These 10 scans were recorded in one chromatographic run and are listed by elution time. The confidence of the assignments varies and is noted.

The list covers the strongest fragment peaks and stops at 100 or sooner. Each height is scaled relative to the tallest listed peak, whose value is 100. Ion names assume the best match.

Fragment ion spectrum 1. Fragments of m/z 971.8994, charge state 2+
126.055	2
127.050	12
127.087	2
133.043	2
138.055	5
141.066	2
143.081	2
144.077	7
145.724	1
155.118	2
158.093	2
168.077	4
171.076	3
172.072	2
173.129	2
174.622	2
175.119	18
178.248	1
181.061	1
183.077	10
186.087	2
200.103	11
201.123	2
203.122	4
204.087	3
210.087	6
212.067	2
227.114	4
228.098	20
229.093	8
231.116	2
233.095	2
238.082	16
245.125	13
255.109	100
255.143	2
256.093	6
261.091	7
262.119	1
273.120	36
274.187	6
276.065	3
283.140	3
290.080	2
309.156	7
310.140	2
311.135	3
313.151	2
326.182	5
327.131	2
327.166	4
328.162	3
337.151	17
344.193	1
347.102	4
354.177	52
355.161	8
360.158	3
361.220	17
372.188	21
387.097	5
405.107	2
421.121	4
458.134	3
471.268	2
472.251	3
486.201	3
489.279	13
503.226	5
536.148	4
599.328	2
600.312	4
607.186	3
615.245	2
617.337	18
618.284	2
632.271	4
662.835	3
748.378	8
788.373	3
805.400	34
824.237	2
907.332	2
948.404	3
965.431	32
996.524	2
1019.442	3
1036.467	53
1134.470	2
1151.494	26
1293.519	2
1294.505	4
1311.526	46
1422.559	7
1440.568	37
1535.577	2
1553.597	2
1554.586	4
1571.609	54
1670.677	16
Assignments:
- 175.12: y_1 +R
- 274.19: y_2 +V
- 361.22: y_3 +S
- 489.28: y_4 +Q
- 617.34: y_5 +Q
- 748.38: y_6 +M
- 805.40: y_7 +G
- 965.43: y_8 +C[Carbamidomethyl]
- 1036.47: y_9 +A
- 1151.49: y_10 +D
- 1311.53: y_11 +C[Carbamidomethyl]
- 1440.57: y_12 +E
- 1571.61: y_13 +M
- 1670.68: y_14 +V
- 172.07: b_1 +[Carbamidomethyl]-N
- 273.12: b_2 +T
- 372.19: b_3 +V
- 503.23: b_4 +M
- 632.27: b_5 +E
- 907.33: b_7 +C[Carbamidomethyl]D
- 158.09: y_1-NH3
- 471.27: y_4-H2O
- 472.25: y_4-NH3
- 599.33: y_5-H2O
- 600.31: y_5-NH3
- 788.37: y_7-NH3
- 948.40: y_8-NH3
- 1019.44: y_9-NH3
- 1134.47: y_10-NH3
- 1293.52: y_11-H2O
- 1294.51: y_11-NH3
- 1422.56: y_12-H2O
- 1553.60: y_13-H2O
- 1554.59: y_13-NH3
- 255.11: b_2-H2O
- 256.09: b_2-NH3
- 354.18: b_3-H2O
- 355.16: b_3-NH3
- 486.20: b_4-NH3
- 615.25: b_5-NH3
- 144.08: a_1
- 245.13: a_2
- 344.19: a_3
- 173.13: int TV-CO
- 201.12: int TV
- 203.12: int VM-CO
- 231.12: int VM
- 233.10: int ME-CO
- 261.09: int ME
- 276.07: int C[Carbamidomethyl]D
- 290.08: int EC[Carbamidomethyl]
- 347.10: int C[Carbamidomethyl]DA
- 360.16: int VME
- 387.10: int EC[Carbamidomethyl]D-H2O
- 405.11: int EC[Carbamidomethyl]D
- 421.12: int MEC[Carbamidomethyl]
- 536.15: int MEC[Carbamidomethyl]D
- 133.04: imm. C(cam)
Best hit: [Carbamidomethyl]-NTVMEC[Carbamidomethyl]DAC[Carbamidomethyl]GMQQSVR
Assignment confidence: 85%
Lower-ranked matches: nothing close
Mods: carbamidomethylation on the N-terminus, carbamidomethylation on C6 and carbamidomethylation on C9
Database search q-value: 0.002

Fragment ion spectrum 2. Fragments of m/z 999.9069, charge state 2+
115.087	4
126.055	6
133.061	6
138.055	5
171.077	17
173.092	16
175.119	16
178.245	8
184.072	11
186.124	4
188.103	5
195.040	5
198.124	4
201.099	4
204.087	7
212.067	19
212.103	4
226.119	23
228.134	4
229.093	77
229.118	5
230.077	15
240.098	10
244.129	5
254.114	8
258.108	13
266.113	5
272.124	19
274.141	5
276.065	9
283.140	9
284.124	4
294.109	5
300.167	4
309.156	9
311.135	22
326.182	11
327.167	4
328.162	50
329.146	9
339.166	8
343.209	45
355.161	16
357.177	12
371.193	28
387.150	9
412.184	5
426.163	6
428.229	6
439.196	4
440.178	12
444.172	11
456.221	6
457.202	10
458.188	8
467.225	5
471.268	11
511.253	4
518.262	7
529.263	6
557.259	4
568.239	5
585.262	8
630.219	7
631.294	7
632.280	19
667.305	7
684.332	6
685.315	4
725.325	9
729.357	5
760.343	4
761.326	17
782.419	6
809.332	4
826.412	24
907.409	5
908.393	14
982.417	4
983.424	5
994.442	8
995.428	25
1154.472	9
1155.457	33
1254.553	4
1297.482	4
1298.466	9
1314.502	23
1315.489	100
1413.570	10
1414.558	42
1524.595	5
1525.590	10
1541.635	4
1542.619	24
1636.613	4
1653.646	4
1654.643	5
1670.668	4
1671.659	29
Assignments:
- 175.12: y_1 +R
- 343.21: y_3 +PA
- 632.28: y_5 +C[Carbamidomethyl]Q[Deamidated]
- 761.33: y_6 +E
- 908.39: y_7 +F
- 995.43: y_8 +S
- 1155.46: y_9 +C[Carbamidomethyl]
- 1315.49: y_10 +C[Carbamidomethyl]
- 1414.56: y_11 +V
- 1542.62: y_12 +Q
- 1671.66: y_13 +E
- 229.09: b_2 +NN
- 328.16: b_3 +V
- 457.20: b_4 +E
- 585.26: b_5 +Q
- 684.33: b_6 +V
- 326.18: y_3-NH3
- 1297.48: y_10-H2O
- 1298.47: y_10-NH3
- 1524.60: y_12-H2O
- 1525.59: y_12-NH3
- 1653.65: y_13-H2O
- 1654.64: y_13-NH3
- 212.07: b_2-NH3
- 311.14: b_3-NH3
- 439.20: b_4-H2O
- 440.18: b_4-NH3
- 568.24: b_5-NH3
- 667.31: b_6-NH3
- 201.10: a_2
- 300.17: a_3
- 228.13: int QV
- 229.12: int VE
- 240.10: int EQ-H2O
- 258.11: int EQ
- 339.17: int VEQ-H2O
- 357.18: int VEQ
Best hit: NNVEQVC[Carbamidomethyl]C[Carbamidomethyl]SFEC[Carbamidomethyl]Q[Deamidated]PAR
Assignment confidence: 90%
Lower-ranked matches: nothing close
Mods: carbamidomethylation on C7, carbamidomethylation on C8, carbamidomethylation on C12 and deamidation on Q13

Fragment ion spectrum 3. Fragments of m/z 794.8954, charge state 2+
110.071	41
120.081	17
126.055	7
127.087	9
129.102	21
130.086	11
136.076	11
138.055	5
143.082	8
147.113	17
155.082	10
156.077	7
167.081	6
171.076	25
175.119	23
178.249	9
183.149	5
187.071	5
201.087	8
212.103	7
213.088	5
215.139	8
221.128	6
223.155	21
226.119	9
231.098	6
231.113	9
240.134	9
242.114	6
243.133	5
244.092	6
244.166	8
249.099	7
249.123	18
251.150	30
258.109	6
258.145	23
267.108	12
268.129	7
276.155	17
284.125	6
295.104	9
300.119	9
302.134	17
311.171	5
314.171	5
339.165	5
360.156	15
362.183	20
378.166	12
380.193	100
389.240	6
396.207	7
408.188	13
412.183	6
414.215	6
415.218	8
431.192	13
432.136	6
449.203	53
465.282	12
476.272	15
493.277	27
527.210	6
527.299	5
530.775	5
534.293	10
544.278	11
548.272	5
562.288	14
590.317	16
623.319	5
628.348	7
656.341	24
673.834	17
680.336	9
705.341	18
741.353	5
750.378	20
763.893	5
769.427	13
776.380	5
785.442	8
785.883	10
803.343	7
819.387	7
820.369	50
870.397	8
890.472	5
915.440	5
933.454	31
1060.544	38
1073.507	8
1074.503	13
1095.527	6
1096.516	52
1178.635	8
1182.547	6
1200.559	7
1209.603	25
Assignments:
- 147.11: y_1 +K
- 276.16: y_2 +E
- 389.24: y_3 +I
- 476.27: y_4 +S
- 590.32: y_5 +N
- 705.34: y_6 +N[Deamidated]
- 820.37: y_7 +N[Deamidated]
- 933.45: y_8 +L
- 1096.52: y_9 +Y
- 1209.60: y_10 +L
- 673.83: y_11^2+ +H
- 243.13: b_2 +LE
- 380.19: b_3 +H
- 493.28: b_4 +L
- 656.34: b_5 +Y
- 769.43: b_6 +L
- 1200.56: b_10
- 129.10: y_1-H2O
- 130.09: y_1-NH3
- 258.15: y_2-H2O
- 803.34: y_7-NH3
- 915.44: y_8-H2O
- 362.18: b_3-H2O
- 1182.55: b_10-H2O
- 215.14: a_2
- 465.28: a_4
- 628.35: a_5
- 223.16: int HL-CO
- 249.10: int EH-H2O
- 251.15: int HL
- 267.11: int EH
- 414.22: int HLY
- 432.14: int N[Deamidated]N[Deamidated]NS
- 527.30: int HLYL
- 110.07: imm. H
- 136.08: imm. Y
Best hit: LEHLYLN[Deamidated]N[Deamidated]NSIEK
Assignment confidence: 75%
Lower-ranked matches: LEHLYLN[Deamidated]NN[Deamidated]SIEK - 20%

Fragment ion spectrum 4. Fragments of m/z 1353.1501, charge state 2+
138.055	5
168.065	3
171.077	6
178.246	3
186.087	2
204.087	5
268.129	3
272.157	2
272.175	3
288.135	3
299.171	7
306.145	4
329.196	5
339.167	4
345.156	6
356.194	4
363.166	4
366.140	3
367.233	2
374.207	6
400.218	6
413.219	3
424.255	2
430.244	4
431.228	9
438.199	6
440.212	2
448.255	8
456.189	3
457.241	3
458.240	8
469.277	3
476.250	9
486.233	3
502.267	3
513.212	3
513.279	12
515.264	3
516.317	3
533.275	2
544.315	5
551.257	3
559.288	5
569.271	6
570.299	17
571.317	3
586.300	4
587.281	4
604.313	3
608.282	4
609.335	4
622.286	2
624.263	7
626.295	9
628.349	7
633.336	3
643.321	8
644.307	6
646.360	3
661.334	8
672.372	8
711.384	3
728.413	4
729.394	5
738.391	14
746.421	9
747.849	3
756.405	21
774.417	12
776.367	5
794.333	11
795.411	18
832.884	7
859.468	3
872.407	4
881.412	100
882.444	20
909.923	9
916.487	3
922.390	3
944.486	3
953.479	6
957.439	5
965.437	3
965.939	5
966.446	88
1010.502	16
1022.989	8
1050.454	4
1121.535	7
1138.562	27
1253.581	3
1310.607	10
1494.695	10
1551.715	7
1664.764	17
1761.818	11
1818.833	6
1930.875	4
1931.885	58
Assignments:
- 272.18: y_2 +PR
- 329.20: y_3 +G
- 513.28: y_5 +PS
- 570.30: y_6 +G
- 738.39: y_8 +PA
- 795.41: y_9 +G
- 882.44: y_10 +S
- 953.48: y_11 +A
- 1010.50: y_12 +G
- 1138.56: y_13 +Q
- 1253.58: y_14 +D
- 1310.61: y_15 +G
- 1494.70: y_17 +PS
- 747.85: y_17^2+
- 1551.72: y_18 +G
- 776.37: y_18^2+
- 1664.76: y_19 +P[Oxidation]
- 832.88: y_19^2+
- 1761.82: y_20 +P
- 881.41: y_20^2+
- 1818.83: y_21 +G
- 909.92: y_21^2+
- 1931.89: y_22 +P[Oxidation]
- 966.45: y_22^2+
- 1022.99: y_23^2+ +L
- 306.15: b_3 +GFT
- 363.17: b_4 +G
- 476.25: b_5 +L
- 604.31: b_6 +Q
- 661.33: b_7 +G
- 774.42: b_8 +L
- 944.49: b_10 +P[Oxidation]G
- 1121.54: y_13-NH3
- 872.41: y_20-H2O^2+
- 957.44: y_22-H2O^2+
- 288.14: b_3-H2O
- 345.16: b_4-H2O
- 458.24: b_5-H2O
- 586.30: b_6-H2O
- 587.28: b_6-NH3
- 643.32: b_7-H2O
- 644.31: b_7-NH3
- 756.41: b_8-H2O
- 448.26: a_5
- 633.34: a_7
- 746.42: a_8
- 916.49: a_10
- 171.08: int P[Oxidation]G
- 186.09: int QG
- 268.13: int P[Oxidation]GP
- 299.17: int GLQ
- 339.17: int PSGP
- 356.19: int GLQG
- 400.22: int TGLQ
- 438.20: int P[Oxidation]GPP[Oxidation]G
Best hit: GFTGLQGLP[Oxidation]GPP[Oxidation]GPSGDQGASGPAGPSGPR
Assignment confidence: 90%
Lower-ranked matches: nothing close
Mods: oxidation on P9 and oxidation on P12
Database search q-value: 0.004

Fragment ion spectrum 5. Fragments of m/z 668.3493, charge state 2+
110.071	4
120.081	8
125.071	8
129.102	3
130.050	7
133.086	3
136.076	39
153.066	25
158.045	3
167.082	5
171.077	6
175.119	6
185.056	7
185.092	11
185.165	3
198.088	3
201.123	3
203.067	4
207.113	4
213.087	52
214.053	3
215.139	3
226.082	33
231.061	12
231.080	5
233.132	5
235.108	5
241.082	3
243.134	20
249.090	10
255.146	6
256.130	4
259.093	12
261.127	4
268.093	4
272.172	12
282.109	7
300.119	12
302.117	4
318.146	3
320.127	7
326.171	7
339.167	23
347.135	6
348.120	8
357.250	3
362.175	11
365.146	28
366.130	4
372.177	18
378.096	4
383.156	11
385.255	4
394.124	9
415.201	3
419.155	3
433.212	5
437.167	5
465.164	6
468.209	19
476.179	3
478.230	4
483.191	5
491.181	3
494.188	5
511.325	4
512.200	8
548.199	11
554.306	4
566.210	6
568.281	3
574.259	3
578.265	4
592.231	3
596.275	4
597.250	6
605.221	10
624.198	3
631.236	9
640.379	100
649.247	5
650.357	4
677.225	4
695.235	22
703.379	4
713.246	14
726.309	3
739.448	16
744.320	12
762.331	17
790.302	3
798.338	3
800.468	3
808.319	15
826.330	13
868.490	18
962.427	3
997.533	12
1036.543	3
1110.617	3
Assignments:
- 175.12: y_1 +R
- 272.17: y_2 +P
- 385.26: y_3 +L
- 640.38: y_6 +PSA
- 739.45: y_7 +V
- 868.49: y_8 +E
- 997.53: y_9 +E
- 1110.62: y_10 +L
- 226.08: b_2 +N[Ammonia-loss]Q
- 339.17: b_3 +L
- 468.21: b_4 +E
- 597.25: b_5 +E
- 255.15: y_2-NH3
- 198.09: a_2
- 256.13: int PSA
- 326.17: int EVP
- 372.18: int LEE
Best hit: N[Ammonia-loss]QLEEVPSALPR
Assignment confidence: 50%
Lower-ranked matches: NQ[Ammonia-loss]LEEVPSALPR - 25%

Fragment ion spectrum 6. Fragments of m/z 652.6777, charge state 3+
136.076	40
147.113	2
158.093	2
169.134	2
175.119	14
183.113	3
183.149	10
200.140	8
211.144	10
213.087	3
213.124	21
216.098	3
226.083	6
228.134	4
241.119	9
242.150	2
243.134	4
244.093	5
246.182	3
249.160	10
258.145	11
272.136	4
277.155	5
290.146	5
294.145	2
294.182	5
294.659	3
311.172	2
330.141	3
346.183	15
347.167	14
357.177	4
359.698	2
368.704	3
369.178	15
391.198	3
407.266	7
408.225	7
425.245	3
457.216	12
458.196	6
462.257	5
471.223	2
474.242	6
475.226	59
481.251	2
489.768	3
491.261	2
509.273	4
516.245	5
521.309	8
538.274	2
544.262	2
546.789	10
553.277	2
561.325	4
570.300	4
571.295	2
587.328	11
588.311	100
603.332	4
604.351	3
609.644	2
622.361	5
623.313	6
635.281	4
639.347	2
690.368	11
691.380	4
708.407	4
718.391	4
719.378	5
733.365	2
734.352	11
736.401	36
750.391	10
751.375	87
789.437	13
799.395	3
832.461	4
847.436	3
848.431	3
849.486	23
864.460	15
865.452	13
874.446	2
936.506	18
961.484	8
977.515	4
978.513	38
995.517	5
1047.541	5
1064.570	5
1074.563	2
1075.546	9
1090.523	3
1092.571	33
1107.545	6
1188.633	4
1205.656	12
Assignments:
- 175.12: y_1 +R
- 290.15: y_2 +N[Deamidated]
- 347.17: y_3 +G
- 475.23: y_4 +Q
- 588.31: y_5 +L
- 294.66: y_5^2+
- 751.38: y_6 +Y
- 864.46: y_7 +L
- 1107.55: y_9 +EN
- 211.14: b_2 +IP
- 407.27: b_4 +PV
- 521.31: b_5 +N
- 622.36: b_6 +T
- 736.40: b_7 +N
- 849.49: b_8 +L
- 1092.57: b_10 +EN
- 1205.66: b_11 +L
- 158.09: y_1-NH3
- 272.14: y_2-H2O
- 330.14: y_3-NH3
- 457.22: y_4-H2O
- 458.20: y_4-NH3
- 734.35: y_6-NH3
- 847.44: y_7-NH3
- 1090.52: y_9-NH3
- 604.35: b_6-H2O
- 718.39: b_7-H2O
- 719.38: b_7-NH3
- 832.46: b_8-NH3
- 1074.56: b_10-H2O
- 1075.55: b_10-NH3
- 1188.63: b_11-NH3
- 183.15: a_2
- 708.41: a_7
- 1064.57: a_10
- 978.51: p^2+
- 200.14: int NL-CO
- 216.10: int NT
- 226.08: int EN-H2O
- 228.13: int NL
- 242.15: int LQ
- 243.13: int LE
- 244.09: int EN
- 249.16: int LY-CO
- 277.16: int LY
- 294.18: int PPV
- 311.17: int PVN
- 357.18: int NLE
- 391.20: int NLY
- 408.23: int PPVN
- 471.22: int NLEN
- 509.27: int PPVNT
- 623.31: int PPVNTN
- 639.35: int PVNTNL
- 136.08: imm. Y
Best hit: IPPVNTNLENLYLQGN[Deamidated]R
Assignment confidence: 95%
Lower-ranked matches: nothing close
Mods: deamidation on N16
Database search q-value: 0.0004

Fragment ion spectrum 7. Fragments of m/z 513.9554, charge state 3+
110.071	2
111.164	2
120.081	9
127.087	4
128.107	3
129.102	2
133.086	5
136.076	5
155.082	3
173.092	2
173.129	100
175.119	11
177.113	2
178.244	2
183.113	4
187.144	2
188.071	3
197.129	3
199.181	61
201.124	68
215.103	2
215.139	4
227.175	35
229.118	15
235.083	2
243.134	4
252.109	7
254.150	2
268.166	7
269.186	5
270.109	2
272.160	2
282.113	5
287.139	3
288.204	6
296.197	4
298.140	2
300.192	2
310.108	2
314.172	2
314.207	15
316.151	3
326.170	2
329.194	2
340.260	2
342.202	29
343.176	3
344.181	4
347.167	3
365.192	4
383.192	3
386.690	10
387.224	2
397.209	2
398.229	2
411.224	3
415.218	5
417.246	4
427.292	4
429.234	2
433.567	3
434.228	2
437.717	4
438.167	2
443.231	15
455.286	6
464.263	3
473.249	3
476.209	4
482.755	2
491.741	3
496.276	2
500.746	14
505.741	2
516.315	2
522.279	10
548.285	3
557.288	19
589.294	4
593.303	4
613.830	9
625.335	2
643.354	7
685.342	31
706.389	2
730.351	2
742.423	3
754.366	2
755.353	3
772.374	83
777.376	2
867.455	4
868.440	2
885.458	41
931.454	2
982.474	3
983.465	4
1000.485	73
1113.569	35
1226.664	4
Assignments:
- 175.12: y_1 +R
- 288.20: y_2 +L
- 522.28: y_4 +N[Ammonia-loss]H
- 685.34: y_5 +Y
- 343.18: y_5^2+
- 772.37: y_6 +S
- 386.69: y_6^2+
- 885.46: y_7 +L
- 443.23: y_7^2+
- 1000.49: y_8 +D
- 500.75: y_8^2+
- 1113.57: y_9 +L
- 557.29: y_9^2+
- 1226.66: y_10 +L
- 613.83: y_10^2+
- 201.12: b_2 +SL
- 314.21: b_3 +I
- 427.29: b_4 +L
- 754.37: y_6-H2O
- 755.35: y_6-NH3
- 867.46: y_7-H2O
- 868.44: y_7-NH3
- 434.23: y_7-H2O^2+
- 982.47: y_8-H2O
- 983.47: y_8-NH3
- 491.74: y_8-H2O^2+
- 548.29: y_9-H2O^2+
- 183.11: b_2-H2O
- 296.20: b_3-H2O
- 173.13: a_2
- 199.18: int LI-CO
- 227.18: int LI
- 229.12: int LD
- 235.08: int N[Ammonia-loss]H
- 298.14: int DLS-H2O
- 316.15: int DLS
- 340.26: int LIL
- 342.20: int LLD
- 429.23: int LDLS
- 455.29: int ILLD
- 110.07: imm. H
- 136.08: imm. Y
Best hit: SLILLDLSYN[Ammonia-loss]HLR
Assignment confidence: 70%
Lower-ranked matches: nothing close

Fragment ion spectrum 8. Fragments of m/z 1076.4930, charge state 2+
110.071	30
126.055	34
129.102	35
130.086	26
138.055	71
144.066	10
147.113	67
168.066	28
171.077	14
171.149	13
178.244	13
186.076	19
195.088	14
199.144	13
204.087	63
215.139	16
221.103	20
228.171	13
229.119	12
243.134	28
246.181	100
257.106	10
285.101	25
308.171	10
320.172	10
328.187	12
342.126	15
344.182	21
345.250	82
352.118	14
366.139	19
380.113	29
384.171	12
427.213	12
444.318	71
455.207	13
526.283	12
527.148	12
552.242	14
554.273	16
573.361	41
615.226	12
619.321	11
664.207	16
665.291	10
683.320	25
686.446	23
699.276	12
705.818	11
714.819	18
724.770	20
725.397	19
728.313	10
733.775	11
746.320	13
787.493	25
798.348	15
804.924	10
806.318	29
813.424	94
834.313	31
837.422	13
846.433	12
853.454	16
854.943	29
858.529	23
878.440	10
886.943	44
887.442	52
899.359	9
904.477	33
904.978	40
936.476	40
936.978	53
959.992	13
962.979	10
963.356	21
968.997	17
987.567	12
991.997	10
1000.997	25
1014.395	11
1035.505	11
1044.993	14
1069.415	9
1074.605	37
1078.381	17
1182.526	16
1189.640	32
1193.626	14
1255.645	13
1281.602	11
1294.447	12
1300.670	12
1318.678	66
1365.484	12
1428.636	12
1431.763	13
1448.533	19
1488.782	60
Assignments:
- 147.11: y_1 +K
- 246.18: y_2 +V
- 345.25: y_3 +V
- 444.32: y_4 +V
- 573.36: y_5 +E
- 686.45: y_6 +L
- 787.49: y_7 +T
- 858.53: y_8 +A
- 987.57: y_9 +E
- 1074.61: y_10 +S
- 1189.64: y_11 +D
- 1318.68: y_12 +E
- 1431.76: y_13 +I
- 1488.78: y_14 +G
- 813.42: y_15^2+ +H
- 886.94: y_16^2+ +M[Oxidation]
- 936.48: y_17^2+ +V
- 1001.00: y_18^2+ +E
- 380.11: b_3 +C[Trioxidation]EV
- 527.15: b_4 +M[Oxidation]
- 664.21: b_5 +H
- 834.31: b_7 +GI
- 963.36: b_8 +E
- 1078.38: b_9 +D
- 1294.45: b_11 +SE
- 1365.48: b_12 +A
- 733.78: b_13^2+ +T
- 129.10: y_1-H2O
- 130.09: y_1-NH3
- 228.17: y_2-H2O
- 1300.67: y_12-H2O
- 854.94: y_16-CH4SO^2+
- 904.48: y_17-CH4SO^2+
- 969.00: y_18-CH4SO^2+
- 992.00: y_18-H2O^2+
- 899.36: b_8-CH4SO
- 1448.53: b_13-H2O
- 724.77: b_13-H2O^2+
- 352.12: a_3
- 806.32: a_7
- 171.15: int VV-CO
- 195.09: int HG
- 199.14: int VV
- 215.14: int TL
- 229.12: int EV
- 243.13: int IE
- 257.11: int M[Oxidation]H-CO
- 285.10: int M[Oxidation]H
- 308.17: int HGI
- 328.19: int EVV
- 342.13: int M[Oxidation]HG
- 344.18: int TLE
- 384.17: int VM[Oxidation]H
- 455.21: int M[Oxidation]HGI
- 110.07: imm. H
- 887.44: y_16^2+ isotope
- 904.98: y_17-CH4SO^2+ isotope
- 936.98: y_17^2+ isotope
Best hit: C[Trioxidation]EVM[Oxidation]HGIEDSEATLEVVVK
Assignment confidence: 90%
Lower-ranked matches: nothing close
Mods: trioxidation on C1 and oxidation on M4

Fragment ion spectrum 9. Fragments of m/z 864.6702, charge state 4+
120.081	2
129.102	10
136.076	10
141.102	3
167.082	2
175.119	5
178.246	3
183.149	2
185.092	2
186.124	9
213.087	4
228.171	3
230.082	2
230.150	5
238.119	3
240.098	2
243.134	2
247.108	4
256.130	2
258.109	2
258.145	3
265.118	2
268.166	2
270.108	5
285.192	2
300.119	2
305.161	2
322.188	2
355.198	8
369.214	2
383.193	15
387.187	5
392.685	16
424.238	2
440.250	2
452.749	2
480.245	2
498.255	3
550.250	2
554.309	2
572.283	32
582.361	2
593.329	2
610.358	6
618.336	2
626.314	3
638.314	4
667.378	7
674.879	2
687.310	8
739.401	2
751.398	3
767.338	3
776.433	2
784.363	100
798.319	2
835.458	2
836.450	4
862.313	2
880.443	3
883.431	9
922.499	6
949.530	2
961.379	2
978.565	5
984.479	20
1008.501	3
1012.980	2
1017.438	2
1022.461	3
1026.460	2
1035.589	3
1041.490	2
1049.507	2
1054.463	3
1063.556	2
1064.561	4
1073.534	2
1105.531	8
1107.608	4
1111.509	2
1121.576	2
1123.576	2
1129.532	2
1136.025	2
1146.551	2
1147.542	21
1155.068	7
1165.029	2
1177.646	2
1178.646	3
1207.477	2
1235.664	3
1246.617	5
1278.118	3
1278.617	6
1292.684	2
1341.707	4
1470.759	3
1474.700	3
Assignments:
- 175.12: y_1 +R
- 322.19: y_2 +F
- 572.28: y_4 +SY
- 687.31: y_5 +D
- 784.36: y_6 +P
- 392.69: y_6^2+
- 883.43: y_7 +V
- 984.48: y_8 +T
- 1147.54: y_9 +Y
- 1246.62: y_10 +V
- 1474.70: y_12 +NN
- 1054.46: y_16^2+
- 228.17: b_2 +KV
- 440.25: b_4 +PD
- 610.36: b_6 +GL
- 978.57: b_10
- 1107.61: b_11 +E
- 554.31: b_11^2+
- 1235.66: b_12 +Q
- 618.34: b_12^2+
- 674.88: b_13^2+ +L
- 1105.53: b_19^2+
- 1155.07: b_20^2+ +V
- 305.16: y_2-NH3
- 767.34: y_6-NH3
- 1129.53: y_9-H2O
- 1022.46: y_16-CH4SO^2+
- 480.25: b_5-NH3
- 593.33: b_6-NH3
- 776.43: b_8-H2O
- 424.24: b_9-H2O^2+
- 1146.55: b_20-NH3^2+
- 1278.12: b_22-H2O^2+
- 1278.62: b_22-NH3^2+
- 582.36: a_6
- 167.08: int PS-H2O
- 185.09: int PS
- 213.09: int PD
- 238.12: int PSA-H2O
- 240.10: int EQ-H2O
- 243.13: int LE
- 247.11: int YT-H2O
- 256.13: int PSA
- 258.11: int EQ
- 265.12: int YT
- 268.17: int GLP
- 270.11: int PDG
- 300.12: int PDS
- 355.20: int GLPS
- 369.21: int LPSA
- 383.19: int PDGL
- 498.26: int PSALE
- 626.31: int PSALEQ
- 120.08: imm. F
- 136.08: imm. Y
Best hit: KVPDGLPSALEQLYM[Oxidation]EH[Carbamidomethyl]NNVYTVPDSYFR
Assignment confidence: 65%
Lower-ranked matches: KVPDGLPSALEQLYM[Oxidation]E[Carbamidomethyl]HNNVYTVPDSYFR - 10%

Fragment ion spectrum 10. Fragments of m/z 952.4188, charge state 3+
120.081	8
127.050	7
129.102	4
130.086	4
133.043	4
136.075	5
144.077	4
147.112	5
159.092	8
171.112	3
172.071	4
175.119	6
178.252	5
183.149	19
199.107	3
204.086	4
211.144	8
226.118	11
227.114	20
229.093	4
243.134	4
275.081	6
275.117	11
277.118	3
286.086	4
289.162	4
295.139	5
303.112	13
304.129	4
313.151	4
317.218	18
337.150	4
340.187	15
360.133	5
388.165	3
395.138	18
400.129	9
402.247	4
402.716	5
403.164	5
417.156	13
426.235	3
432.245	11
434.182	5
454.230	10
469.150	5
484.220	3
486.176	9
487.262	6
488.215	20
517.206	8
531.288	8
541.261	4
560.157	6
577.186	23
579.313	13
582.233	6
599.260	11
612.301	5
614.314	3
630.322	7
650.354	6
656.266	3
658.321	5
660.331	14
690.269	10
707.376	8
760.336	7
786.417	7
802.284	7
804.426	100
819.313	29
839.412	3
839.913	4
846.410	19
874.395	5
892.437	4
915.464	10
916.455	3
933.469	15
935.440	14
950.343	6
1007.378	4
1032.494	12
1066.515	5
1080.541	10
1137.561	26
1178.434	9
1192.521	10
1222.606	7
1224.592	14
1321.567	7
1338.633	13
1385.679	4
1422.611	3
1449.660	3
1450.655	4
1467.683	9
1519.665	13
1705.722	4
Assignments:
- 147.11: y_1 +K
- 317.22: y_3 +GL
- 432.25: y_4 +D
- 579.31: y_5 +F
- 650.35: y_6 +A
- 707.38: y_7 +G
- 804.43: y_8 +P
- 402.72: y_8^2+
- 933.47: y_9 +E
- 1080.54: y_10 +F
- 1137.56: y_11 +G
- 1224.59: y_12 +S
- 1338.63: y_13 +N
- 1467.68: y_14 +E
- 839.41: y_16^2+ +PL
- 172.07: b_1 +[Carbamidomethyl]-N
- 303.11: b_2 +M
- 417.16: b_3 +N
- 577.19: b_4 +C[Carbamidomethyl]
- 690.27: b_5 +I
- 819.31: b_6 +E
- 950.34: b_7 +M
- 1007.38: b_8 +G
- 1178.43: b_10 +GN
- 129.10: y_1-H2O
- 130.09: y_1-NH3
- 786.42: y_8-H2O
- 915.46: y_9-H2O
- 1449.66: y_14-H2O
- 1450.66: y_14-NH3
- 286.09: b_2-NH3
- 400.13: b_3-NH3
- 560.16: b_4-NH3
- 802.28: b_6-NH3
- 144.08: a_1
- 275.12: a_2
- 171.11: int GL
- 183.15: int PL-CO
- 211.14: int PL
- 226.12: int PGA
- 229.09: int GGN
- 243.13: int IE
- 275.08: int NC[Carbamidomethyl]
- 277.12: int FE
- 340.19: int PLE
- 360.13: int MGGN
- 388.17: int NC[Carbamidomethyl]I
- 403.16: int C[Carbamidomethyl]IE
- 454.23: int NPLE
- 488.22: int PGAFD
- 517.21: int NC[Carbamidomethyl]IE
- 541.26: int PLENS
- 120.08: imm. F
- 133.04: imm. C(cam)
- 839.91: y_16^2+ isotope
Best hit: [Carbamidomethyl]-NMNC[Carbamidomethyl]IEMGGNPLENSGFEPGAFDGLK
Assignment confidence: 85%
Lower-ranked matches: nothing close
Mods: carbamidomethylation on the N-terminus and carbamidomethylation on C4
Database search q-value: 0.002

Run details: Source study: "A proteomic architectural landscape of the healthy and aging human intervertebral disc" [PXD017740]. The sample originates from Homo sapiens. Spatial proteomics of human lumbar intervertebral discs from a young and an aged cadaver, sampling 11 locations (outer and inner annulus fibrosus, nucleus pulposus and transition zone) across three disc levels to build a reference proteome and describe age-related changes. Sample details: material: intervertebral disc; extract: 4M guanidine hydrochloride extract, tryptic peptides; fraction: high pH reversed-phase fraction 2. Protein digestion was performed with trypsin. Instrument: Orbitrap Fusion Lumos; fragmentation: HCD.